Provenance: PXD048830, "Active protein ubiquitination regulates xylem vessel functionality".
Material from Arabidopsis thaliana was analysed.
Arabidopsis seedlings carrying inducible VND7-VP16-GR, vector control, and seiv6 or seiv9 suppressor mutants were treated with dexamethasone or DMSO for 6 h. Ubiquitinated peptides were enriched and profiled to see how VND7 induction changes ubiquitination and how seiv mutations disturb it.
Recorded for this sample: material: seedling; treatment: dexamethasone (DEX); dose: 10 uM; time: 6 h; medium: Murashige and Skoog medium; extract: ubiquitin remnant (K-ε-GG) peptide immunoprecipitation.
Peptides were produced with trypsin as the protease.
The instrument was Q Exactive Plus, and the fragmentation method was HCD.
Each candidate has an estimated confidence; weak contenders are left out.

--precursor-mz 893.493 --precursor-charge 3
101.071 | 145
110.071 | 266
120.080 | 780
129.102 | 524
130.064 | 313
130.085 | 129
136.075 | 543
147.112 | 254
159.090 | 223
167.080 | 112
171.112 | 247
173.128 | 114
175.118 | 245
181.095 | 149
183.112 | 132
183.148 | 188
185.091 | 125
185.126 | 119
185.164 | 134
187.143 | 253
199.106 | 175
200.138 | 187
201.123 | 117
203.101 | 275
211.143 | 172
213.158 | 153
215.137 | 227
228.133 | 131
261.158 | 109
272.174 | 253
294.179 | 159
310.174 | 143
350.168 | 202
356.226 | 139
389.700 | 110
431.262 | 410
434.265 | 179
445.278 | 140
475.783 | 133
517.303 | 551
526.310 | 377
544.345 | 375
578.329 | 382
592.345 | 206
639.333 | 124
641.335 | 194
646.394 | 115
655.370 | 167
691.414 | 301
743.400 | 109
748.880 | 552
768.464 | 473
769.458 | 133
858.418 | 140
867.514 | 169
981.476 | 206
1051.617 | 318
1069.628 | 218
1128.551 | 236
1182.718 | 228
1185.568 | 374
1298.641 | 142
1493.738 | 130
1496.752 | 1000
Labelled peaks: 120.08 [immonium F] | 129.10 [y1-H2O] | 130.09 [y1-NH3] | 136.08 [immonium Y] | 147.11 [y1] | 171.11 [int(LG)] | 173.13 [int(VT-CO)] | 181.10 [int(PT-H2O)] | 183.11 [int(VT-H2O)] | 183.15 [int(IP-CO)] | 185.09 [int(TT-H2O)] | 185.16 [int(IV-CO)] | 187.14 [int(TI-CO)] | 199.11 [int(PT)] | 201.12 [int(VT)] | 203.10 [int(TT)] | 211.14 [int(IP)] | 213.16 [int(IV)] | 215.14 [int(TI)] | 310.17 [y2] | 356.23 [b2] | 434.27 [b7(2+)] | 475.78 [b8-H2O(2+)] | 526.31 [b9-H2O(2+)] | 639.33 [y5] | 655.37 [b5] | 748.88 [y13(2+)] | 768.46 [b6] | 867.51 [b7] | 981.48 [y8] | 1051.62 [b9-H2O] | 1069.63 [b9] | 1128.55 [y9] | 1182.72 [b10] | 1185.57 [y10] | 1298.64 [y11] | 1496.75 [y13]
Best hit: LK(+114.04)LGEIVTTIPTIGFNVETVEYK, almost certain
Bond coverage: 13 of 22; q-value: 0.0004; Observed mass: 2677.457 Da